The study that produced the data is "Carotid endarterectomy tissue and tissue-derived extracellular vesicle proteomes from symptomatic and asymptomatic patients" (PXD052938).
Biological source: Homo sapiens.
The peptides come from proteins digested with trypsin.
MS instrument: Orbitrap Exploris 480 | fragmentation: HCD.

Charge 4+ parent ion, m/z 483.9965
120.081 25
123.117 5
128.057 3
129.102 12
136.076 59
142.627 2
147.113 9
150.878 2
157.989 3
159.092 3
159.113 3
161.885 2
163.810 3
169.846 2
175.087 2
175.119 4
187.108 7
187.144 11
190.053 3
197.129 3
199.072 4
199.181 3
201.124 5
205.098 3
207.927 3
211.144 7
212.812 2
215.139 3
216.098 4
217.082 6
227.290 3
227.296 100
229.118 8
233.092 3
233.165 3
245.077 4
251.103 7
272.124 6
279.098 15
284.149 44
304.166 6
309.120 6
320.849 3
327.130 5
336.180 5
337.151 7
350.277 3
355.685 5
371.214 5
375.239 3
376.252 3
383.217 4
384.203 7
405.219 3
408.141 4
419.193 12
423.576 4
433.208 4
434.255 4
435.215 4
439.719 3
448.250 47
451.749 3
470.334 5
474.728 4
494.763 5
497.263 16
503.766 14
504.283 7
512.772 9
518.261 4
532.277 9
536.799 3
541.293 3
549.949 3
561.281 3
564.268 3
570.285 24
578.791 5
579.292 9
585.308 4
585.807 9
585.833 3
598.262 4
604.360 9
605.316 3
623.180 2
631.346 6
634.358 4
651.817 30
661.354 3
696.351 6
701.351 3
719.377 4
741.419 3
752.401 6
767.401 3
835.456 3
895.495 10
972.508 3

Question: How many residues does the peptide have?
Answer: The peptide is 17 residues long.

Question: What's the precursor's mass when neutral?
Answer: Applying (m/z − 1.00728) × 4 yields 1931.957 Da.

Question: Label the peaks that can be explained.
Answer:
120.081	imm(F)
129.102	y1-H2O
136.076	imm(Y)
147.113	y1
201.124	a2
229.118	b2
272.124	internal-DVG
304.166	internal-VGF
371.214	y6 2+
408.141	internal-YDE
419.193	internal-DVGF
434.255	y3
448.250	y8 2+
503.766	y9-H2O 2+
504.283	a5
512.772	y9 2+
532.277	b5
561.281	y10-H2O 2+
570.285	y10 2+
604.360	y5
631.346	b6
651.817	y11 2+
701.351	y12 2+
741.419	y6
895.495	y8

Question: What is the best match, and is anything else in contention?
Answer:
- IDVGFVYDEPGHAVMRK, firm

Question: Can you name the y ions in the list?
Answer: y1, y3, y5, y6, y8, y9, y10, y11 and y12.

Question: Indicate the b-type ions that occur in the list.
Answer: b2, b5 and b6.

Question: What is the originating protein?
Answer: Myoferlin (MYOF, Q9NZM1), residues 282 to 298.

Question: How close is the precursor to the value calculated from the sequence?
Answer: Expected m/z 483.9964; deviation +0.3 ppm.